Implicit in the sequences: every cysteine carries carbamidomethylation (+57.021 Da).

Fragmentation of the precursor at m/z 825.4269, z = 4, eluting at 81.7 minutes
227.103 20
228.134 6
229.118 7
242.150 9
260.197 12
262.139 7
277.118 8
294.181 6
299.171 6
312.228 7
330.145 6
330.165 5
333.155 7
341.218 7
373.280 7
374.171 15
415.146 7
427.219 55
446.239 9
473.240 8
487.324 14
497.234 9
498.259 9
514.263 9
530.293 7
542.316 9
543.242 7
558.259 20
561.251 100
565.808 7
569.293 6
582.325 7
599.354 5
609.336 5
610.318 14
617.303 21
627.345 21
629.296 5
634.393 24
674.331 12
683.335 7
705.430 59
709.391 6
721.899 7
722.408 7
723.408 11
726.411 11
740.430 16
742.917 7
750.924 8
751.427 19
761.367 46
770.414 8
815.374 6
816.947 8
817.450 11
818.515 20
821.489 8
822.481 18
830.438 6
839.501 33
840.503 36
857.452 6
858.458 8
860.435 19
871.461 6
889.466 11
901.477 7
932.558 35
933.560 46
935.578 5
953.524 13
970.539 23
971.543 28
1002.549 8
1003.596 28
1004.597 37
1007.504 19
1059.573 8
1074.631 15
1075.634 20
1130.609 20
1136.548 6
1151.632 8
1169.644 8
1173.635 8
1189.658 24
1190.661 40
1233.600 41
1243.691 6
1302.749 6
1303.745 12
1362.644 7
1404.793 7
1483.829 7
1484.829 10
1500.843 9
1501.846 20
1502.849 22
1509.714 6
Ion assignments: 262.139 y2 +DK, 561.251 y5 +PSD, 674.331 y6 +I, 761.367 y7 +S, 860.435 y8 +V, 1007.504 y9 +F, 1136.548 y10 +E, 1233.600 y11 +P, 617.303 y11²⁺, 1362.644 y12 +E, 1509.714 y13 +F, 312.228 b3 +VLV, 542.316 b5 +ET, 889.466 b8 +PSY, 1002.549 b9 +L, 1059.573 b10 +G, 1130.609 b11 +A, 1243.691 b12 +L, 543.242 y5-H2O, 871.461 b8-H2O, 330.165 int. VET, 374.171 int. FEP, 415.146 int. PSDD, 427.219 int. VETP, 473.240 int. PEFV
Top candidate: VLVETPSYLGALQAFSLFEPEFVSIPSDDK - 99%
Modifications: none | Formula: C154H232N32O48 | Observed mass: 3297.678 Da
Probably co-isolated: LAGSANLLVMPTLDAANIAFNLLK (3+), giving 242.150 b3, 260.197 y2, 373.280 y3, 487.324 y4, 514.263 b6, 627.345 b7, 634.393 y5, 705.430 y6, 740.430 b8, 818.515 y7, 839.501 b9, 932.558 y8, 970.539 b10, 1003.596 y9, 1074.631 y10, 1189.658 y11, 1302.749 y12, 1500.843 y14

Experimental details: The sample was sourced from Cupriavidus necator H16. Recorded for this sample: strain: H16 (DSM 428); genome: GCA_000009285.2; material: whole cells; setting: chemostat steady state; medium: minimal medium, ammonium limitation (fructose carbon source); dilution rate: 0.20 per hour. The peptides result from digestion with trypsin. Instrument = Q Exactive HF; fragmentation = HCD.